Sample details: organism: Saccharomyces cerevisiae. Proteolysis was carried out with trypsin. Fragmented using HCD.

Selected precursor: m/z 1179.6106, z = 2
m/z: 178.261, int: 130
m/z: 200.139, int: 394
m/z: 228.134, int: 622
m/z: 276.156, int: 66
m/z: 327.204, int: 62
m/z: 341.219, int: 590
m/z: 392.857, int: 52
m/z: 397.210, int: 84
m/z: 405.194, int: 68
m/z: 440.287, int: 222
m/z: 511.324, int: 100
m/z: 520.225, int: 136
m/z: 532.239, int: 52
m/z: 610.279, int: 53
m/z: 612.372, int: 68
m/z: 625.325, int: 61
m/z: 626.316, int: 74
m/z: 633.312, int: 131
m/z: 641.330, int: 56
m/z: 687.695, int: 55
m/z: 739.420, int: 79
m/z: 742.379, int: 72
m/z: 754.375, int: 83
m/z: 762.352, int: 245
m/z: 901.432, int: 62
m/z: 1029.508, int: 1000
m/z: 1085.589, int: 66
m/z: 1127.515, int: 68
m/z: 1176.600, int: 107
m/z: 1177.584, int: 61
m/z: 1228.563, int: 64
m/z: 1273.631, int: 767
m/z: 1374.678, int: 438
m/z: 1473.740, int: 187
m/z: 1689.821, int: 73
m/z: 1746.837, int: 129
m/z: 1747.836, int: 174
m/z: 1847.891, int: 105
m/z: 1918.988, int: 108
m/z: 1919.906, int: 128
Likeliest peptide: NIIVATGSEVTPFPGIEIDEEK
Confidence: 99%
PTMs: none
Precursor error: +2.7 ppm
Measured neutral mass: 2357.207 Da
Order not shown by the fragments: N1-I2, S8-E9, P12-F13, P14-I16, E21-K22
What each peak is:
- y2 +EK, 276.156
- y3 +E, 405.194
- y4 +D, 520.225
- y5 +I, 633.312
- y6 +E, 762.352
- y9 +PGI, 1029.508
- y11 +PF, 1273.631
- y12 +T, 1374.678
- y13 +V, 1473.740
- y15 +SE, 1689.821
- y16 +G, 1746.837
- y17 +T, 1847.891
- b2 +NI, 228.134
- b3 +I, 341.219
- b4 +V, 440.287
- b5 +A, 511.324
- b6 +T, 612.372
- b11, 1085.589
- a2, 200.139
- int. PGIE, 397.210
- int. PFPGIE, 641.330
- y16 isotope, 1747.836